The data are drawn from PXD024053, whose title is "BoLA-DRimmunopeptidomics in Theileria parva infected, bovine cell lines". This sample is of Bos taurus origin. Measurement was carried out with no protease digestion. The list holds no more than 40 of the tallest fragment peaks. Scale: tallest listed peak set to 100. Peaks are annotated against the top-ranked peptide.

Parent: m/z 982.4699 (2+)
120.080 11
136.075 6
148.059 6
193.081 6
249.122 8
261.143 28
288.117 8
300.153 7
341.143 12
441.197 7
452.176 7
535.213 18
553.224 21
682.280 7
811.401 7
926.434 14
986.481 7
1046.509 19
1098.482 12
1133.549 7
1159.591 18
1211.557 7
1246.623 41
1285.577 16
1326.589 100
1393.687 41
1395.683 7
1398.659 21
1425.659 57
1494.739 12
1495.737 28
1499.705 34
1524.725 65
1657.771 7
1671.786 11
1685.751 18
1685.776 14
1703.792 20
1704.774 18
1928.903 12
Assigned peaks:
148.059	y1+ +E
261.143	y2+ +L
1046.509	y9+
1159.591	y10+ +L
1246.623	y11+ +S
1393.687	y12+ +F
1494.739	y13+ +T
1703.792	b15+
452.176	b4-H2O+
553.224	b5-H2O+
1285.577	b11-H2O+
1398.659	b12-H2O+
1499.705	b13-H2O+
1685.776	b15-H2O+
249.122	int. TF
288.117	int. TGE
300.153	int. GEL
341.143	int. PDQ
120.080	imm. F
Ranked matches:
1) EPDQTFSLNRDLTGELE (confidence 90%)
Modified residues: none
Elemental formula: C83H130N22O33
Calculated mass: 1962.9171 Da
Mass error: +4.2 ppm
Cleavages seen: 7 of 16
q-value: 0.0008
From protein: PITH domain-containing protein 1 (PITHD1, A0AAA9TW98)
Residues whose order the peaks leave open: E1-Q4, N9-E15
Probably co-isolated: TRYYVQDGDLDVVFTSS (2+), giving y2+ 193.081, y4+ 441.197, b7+ 926.434, b9+ 1098.482, b10+ 1211.557, b11+ 1326.589, b12+ 1425.659, b13+ 1524.725, b14+ 1671.786